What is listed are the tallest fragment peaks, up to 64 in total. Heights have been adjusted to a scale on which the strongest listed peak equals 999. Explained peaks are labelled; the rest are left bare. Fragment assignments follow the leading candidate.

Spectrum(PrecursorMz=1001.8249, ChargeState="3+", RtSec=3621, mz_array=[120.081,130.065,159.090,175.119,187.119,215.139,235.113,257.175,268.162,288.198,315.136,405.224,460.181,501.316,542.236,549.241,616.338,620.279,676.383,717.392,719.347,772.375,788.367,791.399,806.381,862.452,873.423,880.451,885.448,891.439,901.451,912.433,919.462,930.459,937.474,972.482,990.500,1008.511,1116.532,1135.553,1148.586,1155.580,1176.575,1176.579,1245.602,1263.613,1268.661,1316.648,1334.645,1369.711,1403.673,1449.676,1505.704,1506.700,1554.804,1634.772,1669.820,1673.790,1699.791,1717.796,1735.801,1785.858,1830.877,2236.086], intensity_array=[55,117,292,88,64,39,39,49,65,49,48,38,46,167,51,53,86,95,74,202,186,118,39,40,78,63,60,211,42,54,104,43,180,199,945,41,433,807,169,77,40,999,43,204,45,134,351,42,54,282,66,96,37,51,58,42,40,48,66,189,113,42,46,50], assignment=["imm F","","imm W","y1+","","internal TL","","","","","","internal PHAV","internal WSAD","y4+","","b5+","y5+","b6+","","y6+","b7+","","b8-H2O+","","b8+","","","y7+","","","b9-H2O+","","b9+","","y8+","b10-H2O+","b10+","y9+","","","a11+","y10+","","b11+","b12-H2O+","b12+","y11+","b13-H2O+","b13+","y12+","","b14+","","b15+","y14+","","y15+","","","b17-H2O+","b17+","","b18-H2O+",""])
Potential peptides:
* AQDPHAVSLAWSADGQTLFAGYTDNVIR (0.99)
Calculated monoisotopic mass: 3002.4522 Da; Error: +0.2 ppm; Neutral mass: 3002.453 Da; Order not shown by the fragments: A1-H5, N25-I27

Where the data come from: Proteolytic enzyme: trypsin.